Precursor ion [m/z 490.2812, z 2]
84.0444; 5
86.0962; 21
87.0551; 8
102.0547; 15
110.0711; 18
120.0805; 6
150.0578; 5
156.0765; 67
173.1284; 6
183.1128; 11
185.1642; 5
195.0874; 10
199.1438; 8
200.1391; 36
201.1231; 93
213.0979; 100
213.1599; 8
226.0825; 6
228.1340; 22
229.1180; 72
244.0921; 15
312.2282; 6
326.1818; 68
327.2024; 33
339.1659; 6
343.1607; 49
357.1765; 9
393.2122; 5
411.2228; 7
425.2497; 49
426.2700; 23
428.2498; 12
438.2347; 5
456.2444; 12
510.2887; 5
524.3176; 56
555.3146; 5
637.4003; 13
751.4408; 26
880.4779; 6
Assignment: VENIVVIGH (0.99)
Molecular formula: C44H74N12O13 | Error: -2.0 ppm | Backbone bonds with an ion: 7 of 8 | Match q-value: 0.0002 | Measured neutral mass: 978.548 Da | Termini: one end was not made by the enzyme | Residues the ladder does not order: V1-E2
Ions assigned: imm(E-H2O) 84.0444; imm(L/I) 86.0962; imm(N) 87.0551; imm(E) 102.0547; imm(H) 110.0711; y1 156.0765; internal IV-CO 185.1642; y2-H2O 195.0874; internal VV 199.1438; internal NI-CO 200.1391; a2 201.1231; y2 213.0979; internal IV 213.1599; internal EN-H2O 226.0825; internal NI 228.1340; b2 229.1180; internal EN 244.0921; internal IVV 312.2282; y3 326.1818; internal NIV 327.2024; internal ENI-H2O 339.1659; b3 343.1607; internal ENI 357.1765; y4 425.2497; internal NIVV 426.2700; a4 428.2498; b4-H2O 438.2347; b4 456.2444; y5 524.3176; b5 555.3146; y6 637.4003; y7 751.4408

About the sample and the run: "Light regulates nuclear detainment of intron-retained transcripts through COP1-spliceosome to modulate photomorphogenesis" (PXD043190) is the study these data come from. Biological source: Arabidopsis thaliana. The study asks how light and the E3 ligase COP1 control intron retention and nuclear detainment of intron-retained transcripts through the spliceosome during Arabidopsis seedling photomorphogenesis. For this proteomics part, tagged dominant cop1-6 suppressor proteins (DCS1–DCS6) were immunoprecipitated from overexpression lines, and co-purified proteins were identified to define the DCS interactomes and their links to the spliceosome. Conditions of this sample: genotype: DCS2 overexpression (YFP tag); treatment: immunoprecipitation bait DCS2 (YFP tag). Protein digestion was performed with trypsin. Instrument and fragmentation method: Orbitrap Fusion, HCD.